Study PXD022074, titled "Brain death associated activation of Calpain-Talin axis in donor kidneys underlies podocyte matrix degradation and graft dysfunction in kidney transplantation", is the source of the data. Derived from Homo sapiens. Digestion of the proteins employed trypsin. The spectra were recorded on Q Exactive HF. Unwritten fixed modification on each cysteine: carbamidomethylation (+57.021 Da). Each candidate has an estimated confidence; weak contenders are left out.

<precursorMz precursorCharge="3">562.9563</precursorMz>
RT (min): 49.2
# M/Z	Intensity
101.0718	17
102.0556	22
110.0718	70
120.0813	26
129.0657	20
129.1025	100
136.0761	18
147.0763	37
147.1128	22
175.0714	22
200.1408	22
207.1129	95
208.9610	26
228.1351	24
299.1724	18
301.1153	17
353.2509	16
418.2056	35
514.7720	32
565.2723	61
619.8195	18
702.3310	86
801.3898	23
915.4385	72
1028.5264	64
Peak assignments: {"418.2056": "y4", "565.2723": "y5 +F", "702.3310": "y6 +H", "801.3898": "y7 +V", "915.4385": "y8 +N", "1028.5264": "y9 +L", "514.7720": "y9++", "175.0714": "b2 +SS", "619.8195": "y11-NH3++", "301.1153": "b4-H2O", "147.0763": "a2", "200.1408": "int QV-CO", "228.1351": "int QV", "299.1724": "int GLQ", "101.0718": "immonium Q", "102.0556": "immonium E", "110.0718": "immonium H", "120.0813": "immonium F"}
What it could be: {"SSSGLQVLNVHFGGER": "high"}
Modifications: none | Theoretical neutral mass: 1685.8485 Da | Precursor error: -0.9 ppm | Intensity explained: 69% | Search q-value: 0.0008 | Source protein: Diamine oxidase [copper-containing] (AOC1, P19801) | Location: 330-345 | Observed mass: 1685.847 Da | Order not fixed by the main ion series: S3-V7, G13-R16